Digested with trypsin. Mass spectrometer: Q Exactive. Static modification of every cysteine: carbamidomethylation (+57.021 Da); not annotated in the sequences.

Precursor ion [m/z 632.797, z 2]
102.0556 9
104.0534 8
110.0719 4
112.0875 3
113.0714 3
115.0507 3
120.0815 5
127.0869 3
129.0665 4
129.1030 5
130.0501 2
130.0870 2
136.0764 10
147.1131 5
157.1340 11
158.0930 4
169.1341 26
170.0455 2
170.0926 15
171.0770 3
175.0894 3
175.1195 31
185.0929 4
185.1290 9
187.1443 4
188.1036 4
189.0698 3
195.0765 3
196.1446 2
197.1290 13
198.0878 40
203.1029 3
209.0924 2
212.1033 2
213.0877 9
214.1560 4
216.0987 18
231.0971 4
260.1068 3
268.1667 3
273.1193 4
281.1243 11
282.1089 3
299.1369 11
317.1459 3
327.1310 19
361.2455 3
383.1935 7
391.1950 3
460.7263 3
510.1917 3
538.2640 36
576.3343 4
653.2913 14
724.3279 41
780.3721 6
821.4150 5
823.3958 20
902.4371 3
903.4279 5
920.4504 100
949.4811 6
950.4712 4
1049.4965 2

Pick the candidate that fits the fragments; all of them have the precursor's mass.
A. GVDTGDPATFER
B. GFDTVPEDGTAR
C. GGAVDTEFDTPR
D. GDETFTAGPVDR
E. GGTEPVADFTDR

The answer is E. Count the b and y ions that match: 1 for A, 1 for B, 2 for C, 1 for D and 11 for E.

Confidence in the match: 99%
Peak identities:
imm E 102.06
imm R-NH3 112.09
b2+ 115.05
imm F 120.08
y1-NH3+ 158.09
internal-PV-CO 169.13
y1+ 175.12
a3+ 188.10
internal-PV 197.13
b3-H2O+ 198.09
internal-TE-CO 203.10
internal-TE-H2O 213.09
b3+ 216.10
internal-TE 231.10
internal-PVA 268.17
y2-NH3+ 273.12
b4-H2O+ 327.13
internal-PVAD 383.19
y3+ 391.20
y8++ 460.73
y4+ 538.26
y5+ 653.29
y6+ 724.33
y7+ 823.40
y8-H2O+ 902.44
y8-NH3+ 903.43
y8+ 920.45
y9+ 1049.50